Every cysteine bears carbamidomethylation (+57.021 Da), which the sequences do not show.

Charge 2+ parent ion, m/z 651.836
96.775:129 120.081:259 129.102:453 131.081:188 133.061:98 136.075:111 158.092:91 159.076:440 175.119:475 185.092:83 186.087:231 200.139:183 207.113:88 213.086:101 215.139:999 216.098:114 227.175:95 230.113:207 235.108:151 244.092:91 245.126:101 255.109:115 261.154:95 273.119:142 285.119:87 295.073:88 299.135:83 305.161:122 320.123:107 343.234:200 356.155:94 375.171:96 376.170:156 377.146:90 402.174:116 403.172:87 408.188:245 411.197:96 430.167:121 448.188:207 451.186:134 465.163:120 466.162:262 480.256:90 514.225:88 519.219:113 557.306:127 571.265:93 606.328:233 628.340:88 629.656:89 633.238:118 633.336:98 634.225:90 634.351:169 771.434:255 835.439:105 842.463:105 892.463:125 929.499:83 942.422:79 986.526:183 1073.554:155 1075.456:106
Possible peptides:
1. SAASGSAGGGSVAKPV, secure
Mods: none
Molecular formula: C53H91N17O21
Calculated monoisotopic mass: 1301.6575 Da
Explained intensity: 36%
Backbone bonds with an ion: 8 of 15
Cleavage: one end was not made by the enzyme
Explained peaks:
m/z 131.081: a2
m/z 159.076: b2
m/z 186.087: AGG internal
m/z 215.139: y2
m/z 216.098: ASG internal
m/z 230.113: b3
m/z 273.119: GSAG internal
m/z 299.135: b4-18
m/z 343.234: y3
m/z 356.155: b5-18
m/z 514.225: b7-18
m/z 771.434: y9
m/z 842.463: y10
m/z 929.499: y11
m/z 942.422: b13-18
m/z 986.526: y12
m/z 1073.554: y13

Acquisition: Experimental condition: organism: Synechococcus; treatment: cyanophage infection. Proteins were cut into peptides with trypsin. Acquired on Q Exactive with HCD.